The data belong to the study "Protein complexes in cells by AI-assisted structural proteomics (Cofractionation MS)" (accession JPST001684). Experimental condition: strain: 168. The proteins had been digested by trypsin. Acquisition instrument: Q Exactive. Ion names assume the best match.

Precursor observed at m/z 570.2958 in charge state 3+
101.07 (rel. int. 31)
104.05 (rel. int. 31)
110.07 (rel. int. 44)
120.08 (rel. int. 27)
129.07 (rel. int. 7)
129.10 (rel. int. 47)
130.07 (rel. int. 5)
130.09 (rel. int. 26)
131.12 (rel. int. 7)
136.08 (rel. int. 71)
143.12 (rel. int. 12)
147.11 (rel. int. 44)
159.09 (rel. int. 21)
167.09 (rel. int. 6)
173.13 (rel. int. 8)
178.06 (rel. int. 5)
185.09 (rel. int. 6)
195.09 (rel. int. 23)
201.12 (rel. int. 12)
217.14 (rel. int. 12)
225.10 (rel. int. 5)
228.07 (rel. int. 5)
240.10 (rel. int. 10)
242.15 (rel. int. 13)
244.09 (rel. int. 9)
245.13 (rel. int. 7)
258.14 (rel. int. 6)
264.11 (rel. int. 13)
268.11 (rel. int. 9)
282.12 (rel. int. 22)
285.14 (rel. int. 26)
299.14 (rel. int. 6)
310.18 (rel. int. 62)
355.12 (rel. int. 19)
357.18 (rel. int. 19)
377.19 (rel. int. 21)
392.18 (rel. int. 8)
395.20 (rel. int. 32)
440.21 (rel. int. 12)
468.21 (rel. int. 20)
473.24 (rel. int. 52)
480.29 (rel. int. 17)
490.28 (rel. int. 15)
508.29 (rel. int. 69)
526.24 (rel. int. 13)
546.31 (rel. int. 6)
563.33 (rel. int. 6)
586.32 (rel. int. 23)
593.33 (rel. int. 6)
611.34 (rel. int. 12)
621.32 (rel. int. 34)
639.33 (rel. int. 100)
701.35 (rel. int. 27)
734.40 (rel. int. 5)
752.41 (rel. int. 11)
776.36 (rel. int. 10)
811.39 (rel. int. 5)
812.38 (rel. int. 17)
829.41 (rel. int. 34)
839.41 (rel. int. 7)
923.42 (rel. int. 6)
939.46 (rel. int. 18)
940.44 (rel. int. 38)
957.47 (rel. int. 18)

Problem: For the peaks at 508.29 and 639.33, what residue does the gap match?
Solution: gap=131.04; residue=methionine (M); residue mass=131.04

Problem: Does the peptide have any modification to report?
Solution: No modifications to list.

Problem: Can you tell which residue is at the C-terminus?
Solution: That is lysine (K).

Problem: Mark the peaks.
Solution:
147.11	y1+
310.18	y2+
473.24	y3+
586.32	y4+
701.35	y5+
829.41	y6+
957.47	y7+
195.09	b2+
282.12	b3+
395.20	b4+
508.29	b5+
639.33	b6+
752.41	b7+
129.10	y1-H2O+
130.09	y1-NH3+
811.39	y6-H2O+
812.38	y6-NH3+
939.46	y7-H2O+
940.44	y7-NH3+
264.11	b3-H2O+
377.19	b4-H2O+
490.28	b5-H2O+
621.32	b6-H2O+
734.40	b7-H2O+
167.09	a2+
480.29	a5+
611.34	a6+
173.13	int(SI-CO)
201.12	int(SI)
217.14	int(LM-CO)
225.10	int(HS)
242.15	int(IQ)
244.09	int(QD)
245.13	int(LM)
357.18	int(QDL)
392.18	int(DLY)
101.07	imm. Q
104.05	imm. M
110.07	imm. H
136.08	imm. Y

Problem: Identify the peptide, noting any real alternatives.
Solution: GHSILMIQQDLYYK (prob. 99%)

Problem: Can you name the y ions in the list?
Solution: y1, y2, y3, y4, y5, y6 and y7.